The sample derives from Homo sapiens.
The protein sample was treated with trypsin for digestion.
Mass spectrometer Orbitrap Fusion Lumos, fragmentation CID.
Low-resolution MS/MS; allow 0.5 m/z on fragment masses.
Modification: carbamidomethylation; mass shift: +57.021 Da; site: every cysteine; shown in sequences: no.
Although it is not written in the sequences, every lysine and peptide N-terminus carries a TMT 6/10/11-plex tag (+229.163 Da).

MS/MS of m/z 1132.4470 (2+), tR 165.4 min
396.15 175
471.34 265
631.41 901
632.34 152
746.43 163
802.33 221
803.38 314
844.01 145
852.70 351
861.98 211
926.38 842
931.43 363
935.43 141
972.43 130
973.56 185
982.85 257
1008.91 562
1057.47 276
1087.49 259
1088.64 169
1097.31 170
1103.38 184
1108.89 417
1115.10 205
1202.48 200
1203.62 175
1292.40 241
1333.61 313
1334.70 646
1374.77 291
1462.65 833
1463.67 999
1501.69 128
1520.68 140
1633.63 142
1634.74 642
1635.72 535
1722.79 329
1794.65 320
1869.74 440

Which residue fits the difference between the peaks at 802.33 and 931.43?
A difference of 129.10 is observed; it matches glutamate (E), residue mass 129.04.

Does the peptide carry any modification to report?
No.

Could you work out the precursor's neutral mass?
That works out to 2262.879 Da: (m/z − 1.00728) × 2.

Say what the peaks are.
396.15 [y3] | 802.33 [y7] | 931.43 [y8] | 1292.40 [y11] | 1633.63 [y14] | 471.34 [b3] | 631.41 [b4] | 972.43 [b7] | 1087.49 [b8] | 1202.48 [b9] | 1333.61 [b10] | 1462.65 [b11] | 1634.74 [b13] | 1501.69 [b12-H2O] | 632.34 [b4 M+1] | 1088.64 [b8 M+1] | 1203.62 [b9 M+1] | 1635.72 [b13 M+1]

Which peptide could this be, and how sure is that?
AGLCPDEDDMEGDSFFDD
Estimated probability: 0.99